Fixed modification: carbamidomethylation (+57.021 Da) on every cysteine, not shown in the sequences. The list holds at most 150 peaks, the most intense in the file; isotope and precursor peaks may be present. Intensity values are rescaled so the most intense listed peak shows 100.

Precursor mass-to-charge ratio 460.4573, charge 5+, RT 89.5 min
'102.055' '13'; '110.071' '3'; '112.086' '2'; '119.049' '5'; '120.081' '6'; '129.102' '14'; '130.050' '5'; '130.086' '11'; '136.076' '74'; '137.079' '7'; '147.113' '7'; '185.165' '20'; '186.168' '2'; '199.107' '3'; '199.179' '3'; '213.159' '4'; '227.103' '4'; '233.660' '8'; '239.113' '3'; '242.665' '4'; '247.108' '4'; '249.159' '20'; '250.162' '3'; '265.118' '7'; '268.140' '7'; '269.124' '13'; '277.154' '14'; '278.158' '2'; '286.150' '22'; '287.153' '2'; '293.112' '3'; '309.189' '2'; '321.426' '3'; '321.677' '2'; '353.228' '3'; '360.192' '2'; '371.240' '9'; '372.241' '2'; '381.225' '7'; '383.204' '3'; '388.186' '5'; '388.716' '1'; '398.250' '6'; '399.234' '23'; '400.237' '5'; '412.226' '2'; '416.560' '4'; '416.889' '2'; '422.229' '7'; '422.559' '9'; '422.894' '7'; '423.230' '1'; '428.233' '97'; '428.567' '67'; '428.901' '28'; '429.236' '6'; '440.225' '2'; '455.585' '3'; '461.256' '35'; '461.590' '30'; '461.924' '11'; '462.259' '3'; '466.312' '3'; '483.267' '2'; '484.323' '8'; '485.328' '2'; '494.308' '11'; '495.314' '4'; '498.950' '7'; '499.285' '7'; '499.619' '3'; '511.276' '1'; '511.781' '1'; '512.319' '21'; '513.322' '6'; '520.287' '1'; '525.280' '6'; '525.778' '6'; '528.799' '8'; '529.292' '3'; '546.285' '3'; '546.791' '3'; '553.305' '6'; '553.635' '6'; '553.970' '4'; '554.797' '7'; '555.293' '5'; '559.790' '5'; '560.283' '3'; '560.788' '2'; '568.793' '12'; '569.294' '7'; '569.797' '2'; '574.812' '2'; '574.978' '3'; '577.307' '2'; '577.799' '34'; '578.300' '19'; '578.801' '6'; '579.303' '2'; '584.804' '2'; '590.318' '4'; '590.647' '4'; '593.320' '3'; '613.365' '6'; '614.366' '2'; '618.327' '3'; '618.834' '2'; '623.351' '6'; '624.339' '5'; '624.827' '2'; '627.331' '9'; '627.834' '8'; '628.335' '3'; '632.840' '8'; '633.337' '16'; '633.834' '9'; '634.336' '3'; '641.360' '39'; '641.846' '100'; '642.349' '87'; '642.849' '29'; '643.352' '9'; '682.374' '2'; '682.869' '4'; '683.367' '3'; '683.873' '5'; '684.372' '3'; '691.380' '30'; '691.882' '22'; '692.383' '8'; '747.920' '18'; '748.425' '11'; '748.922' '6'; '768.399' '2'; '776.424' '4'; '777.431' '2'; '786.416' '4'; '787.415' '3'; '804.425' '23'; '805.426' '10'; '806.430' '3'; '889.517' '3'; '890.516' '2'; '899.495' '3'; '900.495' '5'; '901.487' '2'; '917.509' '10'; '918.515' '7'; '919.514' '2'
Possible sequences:
  ERIIEYLVPERGPERGLGSK	high
Mass error: +0.4 ppm | Intensity explained: 75% | Bond coverage: 12 of 19 | Protein: Formimidoyltransferase-cyclodeaminase (FTCD, O95954) | Position in protein: 319-338 | Order not fixed by the main ion series: E1-R2, G12-E14, R15-S19
Peaks accounted for: 102.055 (a1), 112.086 (Imm-R-NH3), 129.102 (y1-H2O), 130.086 (y1-NH3), 136.076 (Imm-Y), 137.079 (Imm-Y 13C), 147.113 (y1), 185.165 (int(LV-CO)), 186.168 (int(LV-CO) 13C), 199.107 (int(PE-CO)), 213.159 (int(LV)), 227.103 (int(PE)), 249.159 (int(YL-CO)), 250.162 (int(YL-CO) 13C), 265.118 (int(EY-CO)), 268.140 (b2-H2O), 269.124 (b2-NH3), 277.154 (int(YL)), 278.158 (int(YL) 13C), 286.150 (b2), 287.153 (b2 13C), 293.112 (int(EY)), 309.189 (y6++), 371.240 (a3), 372.241 (a3 13C), 381.225 (b3-H2O), 383.204 (int(PER)), 399.234 (b3), 400.237 (b3 13C), 428.233 (y12+++), 428.567 (y12+++ 13C), 428.901 (y12+++ 13C2), 429.236 (y12+++ 13C3), 440.225 (int(PERG)), 484.323 (a4), 485.328 (a4 13C), 494.308 (b4-H2O), 495.314 (b4-H2O 13C), 498.950 (y14+++), 499.285 (y14+++ 13C), 499.619 (y14+++ 13C2), 512.319 (b4), 513.322 (b4 13C), 520.287 (y10-NH3++), 528.799 (y10++), 553.305 (y15+++), 553.635 (y15+++ 13C), 553.970 (y15+++ 13C2), 584.804 (y11-NH3++), 593.320 (y11++), 613.365 (a5), 614.366 (a5 13C), 623.351 (b5-H2O), 624.339 (b5-NH3), 632.840 (y12-H2O++), 633.337 (y12-NH3++), 633.834 (y12-NH3++ 13C), 634.336 (y12-NH3++ 13C2), 641.360 (b5), 641.846 (y12++), 642.349 (y12++ 13C), 642.849 (y12++ 13C2), 643.352 (y12++ 13C3), 682.374 (y13-H2O++), 682.869 (y13-NH3++), 683.367 (y13-NH3++ 13C), 691.380 (y13++), 691.882 (y13++ 13C), 692.383 (y13++ 13C2), 747.920 (y14++), 748.425 (y14++ 13C), 748.922 (y14++ 13C2), 776.424 (a6), 777.431 (a6 13C), 786.416 (b6-H2O), 787.415 (b6-H2O 13C), 804.425 (b6), 805.426 (b6 13C), 806.430 (b6 13C2), 889.517 (a7), 890.516 (a7 13C), 899.495 (b7-H2O), 900.495 (y9), 917.509 (b7), 918.515 (b7 13C), 919.514 (b7 13C2)

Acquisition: The sample was sourced from Homo sapiens. The sample was digested using trypsin. Tandem mass spectra were obtained by HCD.